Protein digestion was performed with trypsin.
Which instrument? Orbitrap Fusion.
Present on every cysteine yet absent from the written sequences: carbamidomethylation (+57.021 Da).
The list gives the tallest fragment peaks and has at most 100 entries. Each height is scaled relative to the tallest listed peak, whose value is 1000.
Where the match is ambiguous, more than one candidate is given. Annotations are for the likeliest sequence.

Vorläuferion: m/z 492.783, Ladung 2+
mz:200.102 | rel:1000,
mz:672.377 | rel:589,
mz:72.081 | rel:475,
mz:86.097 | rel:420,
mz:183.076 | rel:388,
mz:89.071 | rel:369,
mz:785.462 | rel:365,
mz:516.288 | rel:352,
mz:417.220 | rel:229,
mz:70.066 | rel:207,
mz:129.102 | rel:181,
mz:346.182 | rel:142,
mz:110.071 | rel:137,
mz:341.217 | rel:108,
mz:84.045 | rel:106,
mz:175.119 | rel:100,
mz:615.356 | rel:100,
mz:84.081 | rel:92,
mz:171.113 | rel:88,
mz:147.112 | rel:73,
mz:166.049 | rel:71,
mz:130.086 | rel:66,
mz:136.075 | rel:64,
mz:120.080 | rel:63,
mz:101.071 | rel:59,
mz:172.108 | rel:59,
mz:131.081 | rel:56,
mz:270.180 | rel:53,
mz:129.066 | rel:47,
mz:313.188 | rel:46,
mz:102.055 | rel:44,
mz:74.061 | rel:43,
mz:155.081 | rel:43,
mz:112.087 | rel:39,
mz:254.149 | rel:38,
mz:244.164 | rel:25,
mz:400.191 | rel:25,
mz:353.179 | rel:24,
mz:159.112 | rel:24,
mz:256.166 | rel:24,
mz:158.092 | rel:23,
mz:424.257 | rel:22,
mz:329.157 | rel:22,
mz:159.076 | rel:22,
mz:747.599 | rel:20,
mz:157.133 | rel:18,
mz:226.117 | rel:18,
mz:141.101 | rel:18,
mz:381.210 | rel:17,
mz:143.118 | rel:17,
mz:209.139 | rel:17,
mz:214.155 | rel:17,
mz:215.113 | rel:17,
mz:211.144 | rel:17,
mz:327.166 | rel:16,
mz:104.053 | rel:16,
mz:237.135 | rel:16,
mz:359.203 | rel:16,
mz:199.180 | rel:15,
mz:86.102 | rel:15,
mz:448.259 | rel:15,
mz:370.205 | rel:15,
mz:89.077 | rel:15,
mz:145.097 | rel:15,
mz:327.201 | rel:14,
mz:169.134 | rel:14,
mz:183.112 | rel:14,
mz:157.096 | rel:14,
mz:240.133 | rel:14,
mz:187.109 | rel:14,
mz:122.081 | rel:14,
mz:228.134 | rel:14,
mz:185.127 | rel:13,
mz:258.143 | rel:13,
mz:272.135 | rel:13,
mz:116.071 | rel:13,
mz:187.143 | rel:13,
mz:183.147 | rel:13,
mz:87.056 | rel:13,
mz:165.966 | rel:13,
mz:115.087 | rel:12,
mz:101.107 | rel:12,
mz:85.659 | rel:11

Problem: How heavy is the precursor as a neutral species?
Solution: By the relation M = (m/z − 1.00728) × 2, M is 983.551 Da.

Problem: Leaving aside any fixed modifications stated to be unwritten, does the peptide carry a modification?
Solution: No.

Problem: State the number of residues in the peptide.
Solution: Peptide length = 11 residues.

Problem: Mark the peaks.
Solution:
- y1, 175.119
- y4, 346.182
- y5, 417.220
- y6, 516.288
- y7, 615.356
- y8, 672.377
- y9, 785.462
- b2, 200.102
- b3, 313.188
- b4, 370.205
- y1-NH3, 158.092
- y2-NH3, 215.113
- y3-NH3, 272.135
- y4-NH3, 329.157
- y5-NH3, 400.191
- b2-NH3, 183.076
- b4-NH3, 353.179
- a2, 172.108
- int. AG, 129.066
- int. GV-CO, 129.102
- int. IG-CO, 143.118
- int. GV, 157.096
- int. IG, 171.113
- int. VAG, 228.134
- int. GVV, 256.166
- int. IGV, 270.180
- int. GVVA, 327.201
- immonium V, 72.081
- immonium Q-NH3, 84.045
- immonium L/I, 86.097
- immonium Q, 101.071
- immonium R-NH3, 112.087

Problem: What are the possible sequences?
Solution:
  AQIGVVAGGGR (prob. 99%)

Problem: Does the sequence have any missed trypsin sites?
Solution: No.

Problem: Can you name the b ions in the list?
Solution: b2, b3 and b4.

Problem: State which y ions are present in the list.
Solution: y1, y4, y5, y6, y7, y8 and y9.

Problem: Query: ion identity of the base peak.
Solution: The identity of the m/z 200.102 peak is b2: the first 2 residues (AQ), charge 1+.